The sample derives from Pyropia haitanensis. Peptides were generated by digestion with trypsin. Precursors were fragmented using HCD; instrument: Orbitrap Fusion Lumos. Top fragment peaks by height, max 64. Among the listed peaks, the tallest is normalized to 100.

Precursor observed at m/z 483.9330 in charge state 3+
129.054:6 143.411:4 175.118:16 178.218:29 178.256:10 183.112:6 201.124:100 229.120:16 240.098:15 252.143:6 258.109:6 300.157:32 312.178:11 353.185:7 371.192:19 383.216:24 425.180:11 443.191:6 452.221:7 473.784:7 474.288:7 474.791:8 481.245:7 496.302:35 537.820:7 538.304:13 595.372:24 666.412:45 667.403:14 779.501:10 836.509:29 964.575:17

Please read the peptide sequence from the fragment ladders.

Precursor neutral mass is 1448.777 Da (m/z 483.9330, charge state 3+).

Reading from the C-terminal end, the y series starts at water plus a proton (19.018):
y1 175.118: +156.100 = R
y2 312.178: +137.060 = H
y3 383.216: +71.038 = A
y4 496.302: +113.086 = L/I
y5 595.372: +99.070 = V
y6 666.412: +71.040 = A
y7 779.501: +113.089 = L/I
y8 836.509: +57.008 = G
y9 964.575: +128.066 = Q
Final y -> MH+: 485.21 = a gap, not read here

Sequence with mass gaps: [485.21]QGLAVLAHR. L = Leu or Ile.

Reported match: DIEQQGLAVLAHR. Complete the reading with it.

DIEQ weighs 485.212, for the gap of 485.21.
Calculated mass 1448.774 Da; observed 1448.777 Da.

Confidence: 99%
Ion assignments: 201.12 is a2, 666.41 is y6, 496.30 is y4, 836.51 is y8, 383.22 is y3, 595.37 is y5, 371.19 is int IEQ, 964.58 is y9, 229.12 is b2, 175.12 is y1, 240.10 is int EQ-H2O, 538.30 is y10-NH3^2, 312.18 is y2, 779.50 is y7, 353.19 is int IEQ-H2O, 258.11 is int EQ, 443.19 is int EQQG